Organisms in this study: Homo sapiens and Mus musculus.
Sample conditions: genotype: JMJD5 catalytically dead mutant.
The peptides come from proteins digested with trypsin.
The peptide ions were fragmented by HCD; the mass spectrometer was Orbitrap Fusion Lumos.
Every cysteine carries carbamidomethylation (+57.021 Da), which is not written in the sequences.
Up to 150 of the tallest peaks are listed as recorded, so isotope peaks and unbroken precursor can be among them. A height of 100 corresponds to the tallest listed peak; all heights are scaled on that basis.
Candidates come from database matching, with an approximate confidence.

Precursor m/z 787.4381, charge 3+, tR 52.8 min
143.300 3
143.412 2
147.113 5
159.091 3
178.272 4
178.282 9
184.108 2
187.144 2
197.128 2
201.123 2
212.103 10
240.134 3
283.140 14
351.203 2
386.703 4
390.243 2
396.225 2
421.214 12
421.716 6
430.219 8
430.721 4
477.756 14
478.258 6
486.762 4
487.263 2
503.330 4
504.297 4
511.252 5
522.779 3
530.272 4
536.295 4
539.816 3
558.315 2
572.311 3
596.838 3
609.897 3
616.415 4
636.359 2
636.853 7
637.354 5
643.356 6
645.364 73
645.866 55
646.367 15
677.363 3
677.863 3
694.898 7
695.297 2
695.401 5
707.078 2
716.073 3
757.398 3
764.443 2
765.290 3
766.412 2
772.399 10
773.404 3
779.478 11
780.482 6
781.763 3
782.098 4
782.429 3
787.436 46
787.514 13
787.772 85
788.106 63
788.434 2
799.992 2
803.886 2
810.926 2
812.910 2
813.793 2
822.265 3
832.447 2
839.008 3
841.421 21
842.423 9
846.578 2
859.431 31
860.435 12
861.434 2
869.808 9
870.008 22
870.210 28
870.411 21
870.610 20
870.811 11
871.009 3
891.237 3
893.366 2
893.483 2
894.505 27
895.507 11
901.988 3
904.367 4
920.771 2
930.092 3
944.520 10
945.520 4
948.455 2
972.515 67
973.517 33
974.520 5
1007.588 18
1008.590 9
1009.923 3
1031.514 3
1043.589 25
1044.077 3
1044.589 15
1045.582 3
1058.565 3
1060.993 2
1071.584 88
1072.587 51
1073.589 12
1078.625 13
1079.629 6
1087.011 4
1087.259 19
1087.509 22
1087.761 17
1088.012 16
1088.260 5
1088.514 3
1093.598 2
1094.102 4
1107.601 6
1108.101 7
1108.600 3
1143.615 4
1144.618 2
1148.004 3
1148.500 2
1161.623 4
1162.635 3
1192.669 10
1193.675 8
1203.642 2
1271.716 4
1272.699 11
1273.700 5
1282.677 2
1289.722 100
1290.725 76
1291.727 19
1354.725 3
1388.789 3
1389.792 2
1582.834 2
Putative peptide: RFPELESLVPNALDYIRTVK
Assignment confidence: 0.99
Calculated mass: 2359.2900 Da | Precursor error: +1.1 ppm | Share of listed intensity explained: 78% | Bonds covered: 14 of 19 | Observed mass: 2359.292 Da | Residues whose order the peaks leave open: R1-E4, R17-V19
Fragment ions: y1 at 147.113 | y4 at 503.330 | y5 at 616.415 | y6 at 779.478 | y6++ at 390.243 | y7 at 894.505 | y8 at 1007.588 | y8++ at 504.297 | y9 at 1078.625 | y9++ at 539.816 | y10 at 1192.669 | y10++ at 596.838 | y11 at 1289.722 | y11++ at 645.364 | y12 at 1388.789 | y12++ at 694.898 | b4 at 530.272 | b5 at 643.356 | b6 at 772.399 | b6++ at 386.703 | b7 at 859.431 | b7++ at 430.219 | b8 at 972.515 | b8++ at 486.762 | b9 at 1071.584 | b9++ at 536.295 | b11 at 1282.677 | b12++ at 677.363 | b19++ at 1107.601 | y11-H2O at 1271.716 | y11-NH3 at 1272.699 | y11-H2O++ at 636.359 | y11-NH3++ at 636.853 | y19-H2O++ at 1093.598 | b7-H2O at 841.421 | b7-H2O++ at 421.214 | b8-H2O++ at 477.756 | a8 at 944.520 | a9 at 1043.589 | precursor-NH3+++ at 781.763 | precursor+++ at 787.436 | int(PN-CO) at 184.108 | int(VP) at 197.128 | int(SL) at 201.123 | int(PN) at 212.103 | int(PNA) at 283.140 | int(PNAL) at 396.225 | int(PNALD) at 511.252 | b7-H2O++ isotope at 421.716 | b7++ isotope at 430.721 | b8-H2O++ isotope at 478.258 | b8++ isotope at 487.263 | y11-NH3++ isotope at 637.354 | y11++ isotope at 645.866 | y11++ 2nd isotope at 646.367 | b12++ isotope at 677.863 | y12++ isotope at 695.401 | b6 isotope at 773.404 | y6 isotope at 780.482 | precursor-NH3+++ isotope at 782.098 | precursor-NH3+++ 2nd isotope at 782.429 | precursor+++ isotope at 787.772 | precursor+++ 2nd isotope at 788.106 | precursor+++ 3rd isotope at 788.434 | b7-H2O isotope at 842.423 | b7 isotope at 860.435 | b7 2nd isotope at 861.434 | y7 isotope at 895.507 | a8 isotope at 945.520 | b8 isotope at 973.517 | b8 2nd isotope at 974.520 | y8 isotope at 1008.590 | a9 isotope at 1044.589 | b9 isotope at 1072.587 | b9 2nd isotope at 1073.589 | y9 isotope at 1079.629 | y19-H2O++ isotope at 1094.102 | b19++ isotope at 1108.101 | b19++ 2nd isotope at 1108.600 | y10 isotope at 1193.675 | y11-NH3 isotope at 1273.700 | y11 isotope at 1290.725 | y11 2nd isotope at 1291.727 | y12 isotope at 1389.792